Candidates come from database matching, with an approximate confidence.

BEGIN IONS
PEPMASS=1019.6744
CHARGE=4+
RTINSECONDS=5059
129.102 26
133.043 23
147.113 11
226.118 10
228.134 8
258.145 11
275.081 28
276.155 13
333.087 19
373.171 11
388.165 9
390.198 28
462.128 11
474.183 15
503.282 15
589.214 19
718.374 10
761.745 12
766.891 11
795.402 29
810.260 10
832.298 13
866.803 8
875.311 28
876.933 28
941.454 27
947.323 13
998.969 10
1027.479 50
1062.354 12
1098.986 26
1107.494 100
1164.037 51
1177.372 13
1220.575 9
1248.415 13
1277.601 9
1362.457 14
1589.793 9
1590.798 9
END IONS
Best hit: DKDDDGGEDDDANC[Carbamidomethyl]NLIC[Carbamidomethyl]GDEYGPETRLSMSQLNEK [confident]
Mods: carbamidomethylation on C14 and carbamidomethylation on C18; Elemental formula: C161H251N47O71S3; Mass error: +1.2 ppm; Matched intensity: 100%; Source protein: ATP-dependent RNA helicase A (DHX9, Q08211); Protein positions: 595-630; Observed mass: 4074.668 Da; Order not fixed by the main ion series: D1-D4, G6-E8, P24-M30, S31-Q32
Peak identities: y(1)-H2O 129.102 | C(cam) immonium 133.043 | y(1) 147.113 | b(2)-H2O 226.118 | internal NL 228.134 | y(2)-H2O 258.145 | internal NC[Carbamidomethyl] 275.081 | y(2) 276.155 | internal C[Carbamidomethyl]GD 333.087 | y(3)-NH3 373.171 | internal C[Carbamidomethyl]NL 388.165 | y(3) 390.198 | internal C[Carbamidomethyl]GDE 462.128 | b(4) 474.183 | y(4) 503.282 | b(5) 589.214 | y(6) 718.374 | b(14)(2+) 761.745 | y(13)(2+) 766.891 | y(14)(2+) 795.402 | b(15)-NH3(2+) 810.260 | b(8) 832.298 | b(16)-NH3(2+) 866.803 | b(16)(2+) 875.311 | y(15)(2+) 876.933 | y(16)(2+) 941.454 | b(9) 947.323 | y(17)(2+) 998.969 | y(18)(2+) 1027.479 | b(10) 1062.354 | y(19)-NH3(2+) 1098.986 | y(19)(2+) 1107.494 | y(20)(2+) 1164.037 | b(11) 1177.372 | y(21)(2+) 1220.575 | b(12) 1248.415 | y(22)(2+) 1277.601 | b(13) 1362.457 | y(14) 1589.793 | y(14) isotope 1590.798

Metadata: Sample source (organism): Homo sapiens. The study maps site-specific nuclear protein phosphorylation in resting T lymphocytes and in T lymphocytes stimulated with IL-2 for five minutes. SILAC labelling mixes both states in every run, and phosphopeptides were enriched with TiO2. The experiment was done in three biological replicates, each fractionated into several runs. Sample details: material: T lymphocyte nuclei; extract: TiO2 phosphopeptide enrichment; silac mix: resting vs IL-2 stimulated 5 min. Digestion was done with trypsin. Note that fragmentation was by HCD.